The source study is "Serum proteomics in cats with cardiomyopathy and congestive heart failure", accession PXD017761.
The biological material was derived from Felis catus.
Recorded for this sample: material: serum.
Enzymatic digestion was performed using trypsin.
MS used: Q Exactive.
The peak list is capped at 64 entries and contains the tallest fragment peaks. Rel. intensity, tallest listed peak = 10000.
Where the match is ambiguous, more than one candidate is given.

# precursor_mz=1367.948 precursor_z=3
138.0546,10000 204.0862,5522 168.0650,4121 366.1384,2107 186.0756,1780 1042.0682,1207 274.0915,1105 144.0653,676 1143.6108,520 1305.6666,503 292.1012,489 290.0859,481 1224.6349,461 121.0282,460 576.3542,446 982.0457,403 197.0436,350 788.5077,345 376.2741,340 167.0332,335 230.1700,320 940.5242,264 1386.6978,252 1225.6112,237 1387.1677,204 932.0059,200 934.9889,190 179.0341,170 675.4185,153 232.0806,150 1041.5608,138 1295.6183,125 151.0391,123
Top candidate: [TMT6plex]-GNQSLFTDLVAEK[TMT6plex] carrying about 2222 Da of N-glycan of unsettled composition (fairly high)
Peak labels:
138.0546,10000[HexNAc fragment oxonium] 204.0862,5522[HexNAc oxonium] 168.0650,4121[HexNAc-2H2O oxonium] 366.1384,2107[HexHexNAc oxonium] 186.0756,1780[HexNAc-H2O oxonium] 1042.0682,1207[Y1^2+] 274.0915,1105[NeuAc-H2O oxonium] 144.0653,676[HexNAc fragment oxonium] 1143.6108,520[Y2^2+] 1305.6666,503[Y4^2+] 292.1012,489[NeuAc oxonium] 290.0859,481[?] 1224.6349,461[Y3^2+] 121.0282,460[?] 576.3542,446[y3] 982.0457,403[?] 197.0436,350[?] 788.5077,345[y5] 376.2741,340[y1] 167.0332,335[?] 230.1700,320[intact tag] 940.5242,264[Y0^2+] 1386.6978,252[Y5^2+] 1225.6112,237[?] 1387.1677,204[?] 932.0059,200[?] 934.9889,190[?] 179.0341,170[?] 675.4185,153[y4] 232.0806,150[?] 1041.5608,138[?] 1295.6183,125[?] 151.0391,123[?]